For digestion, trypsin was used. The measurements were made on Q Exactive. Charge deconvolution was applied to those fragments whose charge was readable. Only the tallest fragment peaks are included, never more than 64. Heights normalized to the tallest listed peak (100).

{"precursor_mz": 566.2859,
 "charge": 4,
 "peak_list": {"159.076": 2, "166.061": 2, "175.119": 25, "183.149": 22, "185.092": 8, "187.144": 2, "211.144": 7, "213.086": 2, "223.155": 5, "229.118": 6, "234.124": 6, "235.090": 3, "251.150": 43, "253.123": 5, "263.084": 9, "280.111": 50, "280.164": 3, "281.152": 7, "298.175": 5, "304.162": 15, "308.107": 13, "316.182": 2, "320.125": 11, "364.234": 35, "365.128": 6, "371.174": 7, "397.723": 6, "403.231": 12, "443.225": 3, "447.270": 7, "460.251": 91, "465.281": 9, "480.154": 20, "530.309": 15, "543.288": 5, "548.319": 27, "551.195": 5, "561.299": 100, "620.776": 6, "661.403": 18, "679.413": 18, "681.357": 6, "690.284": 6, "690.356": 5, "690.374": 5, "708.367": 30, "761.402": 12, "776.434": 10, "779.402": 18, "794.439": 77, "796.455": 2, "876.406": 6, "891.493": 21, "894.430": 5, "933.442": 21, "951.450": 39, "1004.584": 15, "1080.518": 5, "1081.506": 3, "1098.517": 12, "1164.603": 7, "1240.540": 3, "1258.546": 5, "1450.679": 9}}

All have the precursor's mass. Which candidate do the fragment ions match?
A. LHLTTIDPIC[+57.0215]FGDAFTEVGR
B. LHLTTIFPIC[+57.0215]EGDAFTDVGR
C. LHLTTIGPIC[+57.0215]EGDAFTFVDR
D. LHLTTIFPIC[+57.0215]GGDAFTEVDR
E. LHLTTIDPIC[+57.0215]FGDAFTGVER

Option E, LHLTTIDPIC[+57.0215]FGDAFTGVER.

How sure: very strong, 99%
Identified fragments: {"int(TG)": 159.076, "y1": 175.119, "int(PI-CO)": 183.149, "int(DP-CO)": 185.092, "int(PI)": 211.144, "int(DP)": 213.086, "a2": 223.155, "int(ID)": 229.118, "b2": 251.150, "int(C[+57.0215]F-CO)": 280.111, "y5++": 281.152, "y2": 304.162, "int(C[+57.0215]F)": 308.107, "int(FGD)": 320.125, "b3": 364.234, "int(C[+57.0215]FG)": 365.128, "int(PIC[+57.0215])": 371.174, "b7++": 397.723, "y3": 403.231, "y4-NH3": 443.225, "b4-H2O": 447.270, "y4": 460.251, "b4": 465.281, "int(C[+57.0215]FGD)": 480.154, "y5-H2O": 543.288, "b5-H2O": 548.319, "y5": 561.299, "y11-H2O++": 620.776, "b6-H2O": 661.403, "b6": 679.413, "y6-H2O": 690.356, "y6": 708.367, "y7-H2O": 761.402, "b7-H2O": 776.434, "y7": 779.402, "b7": 794.439, "b8": 891.493, "y8": 894.430, "y9-H2O": 933.442, "y9": 951.450, "b9": 1004.584, "y10-H2O": 1080.518, "y10-NH3": 1081.506, "y10": 1098.517, "b10": 1164.603, "y11-H2O": 1240.540, "y11": 1258.546, "y13-H2O": 1450.679}